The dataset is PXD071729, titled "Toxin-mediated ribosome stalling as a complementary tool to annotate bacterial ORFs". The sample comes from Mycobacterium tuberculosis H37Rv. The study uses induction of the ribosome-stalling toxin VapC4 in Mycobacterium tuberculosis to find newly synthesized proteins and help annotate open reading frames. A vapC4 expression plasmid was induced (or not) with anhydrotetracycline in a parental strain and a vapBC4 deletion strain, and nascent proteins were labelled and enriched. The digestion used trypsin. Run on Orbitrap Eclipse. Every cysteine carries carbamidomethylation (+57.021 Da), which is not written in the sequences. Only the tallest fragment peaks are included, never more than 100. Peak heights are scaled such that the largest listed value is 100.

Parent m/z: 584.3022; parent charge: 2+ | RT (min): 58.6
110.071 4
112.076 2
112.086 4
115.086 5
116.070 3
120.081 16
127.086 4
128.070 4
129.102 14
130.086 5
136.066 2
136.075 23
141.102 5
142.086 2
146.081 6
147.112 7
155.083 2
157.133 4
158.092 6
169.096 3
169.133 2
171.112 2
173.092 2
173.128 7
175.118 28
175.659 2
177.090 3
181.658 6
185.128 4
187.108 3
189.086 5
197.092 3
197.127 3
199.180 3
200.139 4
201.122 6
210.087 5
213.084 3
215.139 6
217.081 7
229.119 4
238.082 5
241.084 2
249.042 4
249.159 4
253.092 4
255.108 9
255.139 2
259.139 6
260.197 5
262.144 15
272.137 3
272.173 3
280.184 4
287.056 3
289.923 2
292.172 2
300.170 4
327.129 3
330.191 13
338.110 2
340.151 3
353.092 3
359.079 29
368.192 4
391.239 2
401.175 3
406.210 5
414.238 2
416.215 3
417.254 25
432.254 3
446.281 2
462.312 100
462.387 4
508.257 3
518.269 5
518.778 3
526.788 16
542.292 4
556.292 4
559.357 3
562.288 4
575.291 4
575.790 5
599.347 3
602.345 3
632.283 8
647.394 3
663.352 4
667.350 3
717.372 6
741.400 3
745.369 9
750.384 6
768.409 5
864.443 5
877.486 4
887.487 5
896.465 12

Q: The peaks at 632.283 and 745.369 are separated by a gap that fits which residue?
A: The gap comes to 113.086. The residue that fits is leucine or isoleucine (L/I), residue mass 113.084.

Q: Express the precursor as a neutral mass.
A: That works out to 1166.590 Da: (m/z − 1.00728) × 2.

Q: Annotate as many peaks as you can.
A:
175.118 y1
526.788 y9²⁺
120.081 immonium F
896.465 y8
255.108 b2-NH3
745.369 b7
632.283 b6
158.092 y1-NH3
259.139 y2-NH3
750.384 y6-H2O
717.372 a7
518.269 y9-NH3²⁺
768.409 y6
575.790 precursor-NH3²⁺
406.210 y3-NH3
575.291 precursor-H2O²⁺
112.086 immonium R-NH3
667.350 y5
272.137 b2

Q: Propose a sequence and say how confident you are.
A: DRGATMIFTR, very high

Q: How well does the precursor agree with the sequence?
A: Computed m/z 584.3006, giving +2.8 ppm error.

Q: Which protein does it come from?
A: RNA helicase (rhlE, O05855), residues 269 to 278.